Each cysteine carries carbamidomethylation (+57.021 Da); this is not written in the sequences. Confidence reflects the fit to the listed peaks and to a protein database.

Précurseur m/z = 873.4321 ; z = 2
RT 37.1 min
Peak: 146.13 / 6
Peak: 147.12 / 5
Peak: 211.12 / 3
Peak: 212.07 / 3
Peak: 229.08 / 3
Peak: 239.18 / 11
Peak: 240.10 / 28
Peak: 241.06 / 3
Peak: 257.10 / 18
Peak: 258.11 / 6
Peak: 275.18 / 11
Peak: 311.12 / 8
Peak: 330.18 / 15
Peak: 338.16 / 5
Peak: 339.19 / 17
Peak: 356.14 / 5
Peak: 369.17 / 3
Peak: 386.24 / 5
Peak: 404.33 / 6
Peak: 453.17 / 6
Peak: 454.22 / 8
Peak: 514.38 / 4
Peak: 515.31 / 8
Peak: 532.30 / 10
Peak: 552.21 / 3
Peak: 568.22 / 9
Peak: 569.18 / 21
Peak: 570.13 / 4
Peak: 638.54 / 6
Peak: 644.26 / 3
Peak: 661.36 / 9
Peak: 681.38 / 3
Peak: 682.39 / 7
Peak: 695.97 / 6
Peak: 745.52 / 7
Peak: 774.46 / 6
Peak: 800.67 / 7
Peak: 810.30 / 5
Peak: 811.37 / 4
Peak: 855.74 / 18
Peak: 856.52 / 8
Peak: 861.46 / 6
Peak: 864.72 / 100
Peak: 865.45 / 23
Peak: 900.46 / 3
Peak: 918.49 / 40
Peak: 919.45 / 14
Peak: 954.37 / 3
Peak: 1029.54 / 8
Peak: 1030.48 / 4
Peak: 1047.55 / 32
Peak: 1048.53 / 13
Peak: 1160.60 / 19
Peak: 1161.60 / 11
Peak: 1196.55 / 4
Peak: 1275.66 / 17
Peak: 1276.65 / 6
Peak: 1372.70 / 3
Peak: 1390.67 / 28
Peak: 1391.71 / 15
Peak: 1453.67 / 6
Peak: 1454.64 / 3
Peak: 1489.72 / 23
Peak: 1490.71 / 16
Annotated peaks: y1 147.12; y2 275.18; y3 404.33; y4 532.30; y5 661.36; y6 774.46; y7 861.46; y8 918.49; y9 1047.55; y10 1160.60; y11 1275.66; y11++ 638.54; y12 1390.67; y12++ 695.97; y13 1489.72; y13++ 745.52; b2 257.10; b3 356.14; y3-H2O 386.24; y4-H2O 514.38; y5-NH3 644.26; y8-H2O 900.46; y9-H2O 1029.54; y12-H2O 1372.70; b2-H2O 239.18; b2-NH3 240.10; b3-H2O 338.16; b3-NH3 339.19; b4-H2O 453.17; b4-NH3 454.22; b5-H2O 568.22; b5-NH3 569.18; b6-H2O 681.38; b6-NH3 682.39; b7-H2O 810.30; b9-H2O 954.37; b11-H2O 1196.55; b13-H2O 1453.67; a2 229.08; precursor-H2O++ 864.72; b5-NH3 iso1 570.13; y8 iso1 919.45; y9 iso1 1048.53; y10 iso1 1161.60; y11 iso1 1276.65; y12 iso1 1391.71; y13 iso1 1490.71
Sequences that fit: {"QQVDDLEGSLEQEKK": 0.99}
Modifications: none

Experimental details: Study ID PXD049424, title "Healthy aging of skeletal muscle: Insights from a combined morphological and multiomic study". Taxonomy: Homo sapiens. Conditions of this sample: material: skeletal muscle biopsy; clinical group: healthy (no neuromuscular disorder); extract: whole tissue protein lysate, tryptic digest. Digestion: trypsin. Instrument: Orbitrap Fusion Lumos, HCD. Fragments were measured at unit resolution, so match them within 0.5 m/z.